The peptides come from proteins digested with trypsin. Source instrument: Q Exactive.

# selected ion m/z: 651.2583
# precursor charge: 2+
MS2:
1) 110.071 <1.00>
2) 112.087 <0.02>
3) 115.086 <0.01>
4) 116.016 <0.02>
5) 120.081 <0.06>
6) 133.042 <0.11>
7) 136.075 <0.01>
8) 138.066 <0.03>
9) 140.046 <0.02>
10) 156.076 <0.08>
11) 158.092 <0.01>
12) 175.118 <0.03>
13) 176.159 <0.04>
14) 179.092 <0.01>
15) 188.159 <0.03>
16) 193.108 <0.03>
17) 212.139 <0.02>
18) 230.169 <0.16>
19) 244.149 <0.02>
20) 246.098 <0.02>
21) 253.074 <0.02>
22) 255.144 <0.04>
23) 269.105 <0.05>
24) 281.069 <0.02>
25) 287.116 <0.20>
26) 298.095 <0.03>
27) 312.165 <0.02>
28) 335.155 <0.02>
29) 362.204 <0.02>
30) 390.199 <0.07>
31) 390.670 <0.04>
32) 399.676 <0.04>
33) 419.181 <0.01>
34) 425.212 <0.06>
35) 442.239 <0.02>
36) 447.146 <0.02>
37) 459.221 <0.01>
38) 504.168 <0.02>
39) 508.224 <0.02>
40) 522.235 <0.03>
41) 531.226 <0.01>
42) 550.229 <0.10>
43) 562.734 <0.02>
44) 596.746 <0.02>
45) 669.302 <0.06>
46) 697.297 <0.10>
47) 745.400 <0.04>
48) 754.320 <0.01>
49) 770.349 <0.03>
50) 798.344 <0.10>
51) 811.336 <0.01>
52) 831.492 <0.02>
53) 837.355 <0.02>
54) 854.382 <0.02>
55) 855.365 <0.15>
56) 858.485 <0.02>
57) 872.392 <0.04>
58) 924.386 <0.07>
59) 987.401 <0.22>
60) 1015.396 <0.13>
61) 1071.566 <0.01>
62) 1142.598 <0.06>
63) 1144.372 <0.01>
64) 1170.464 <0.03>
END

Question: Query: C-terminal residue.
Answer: Residue: methionine (M).

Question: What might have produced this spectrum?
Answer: [TMT6plex]-C[Carbamidomethyl]C[Carbamidomethyl]FTGC[Carbamidomethyl]HM
Posterior probability: 0.99
Other contenders: n/a

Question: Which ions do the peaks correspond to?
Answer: {"imm H": 110.071, "imm F": 120.081, "imm C(cam)": 133.042, "intact tag": 230.169, "y2-H2O": 269.105, "y2": 287.116, "internal-C[Carbamidomethyl]H": 298.095, "a1": 362.204, "b1": 390.199, "y3": 447.146, "y4": 504.168, "a2": 522.235, "b2": 550.229, "a3": 669.302, "b3": 697.297, "a4": 770.349, "b4": 798.344, "b5-H2O": 837.355, "b5": 855.365, "a6": 987.401, "b6": 1015.396}

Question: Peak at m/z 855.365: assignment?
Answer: The peak at m/z 855.365 comes from b5, that is, the first 5 residues (CCFTG), charge 1+.

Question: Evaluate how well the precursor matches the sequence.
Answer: A theoretical m/z of 651.2585 puts the error at -0.3 ppm.

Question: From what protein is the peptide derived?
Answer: WAP domain-containing protein (NEMVEDRAFT_v1g113727, A7SCV5), residues 37 to 44; number of other genes with the same peptide: 1.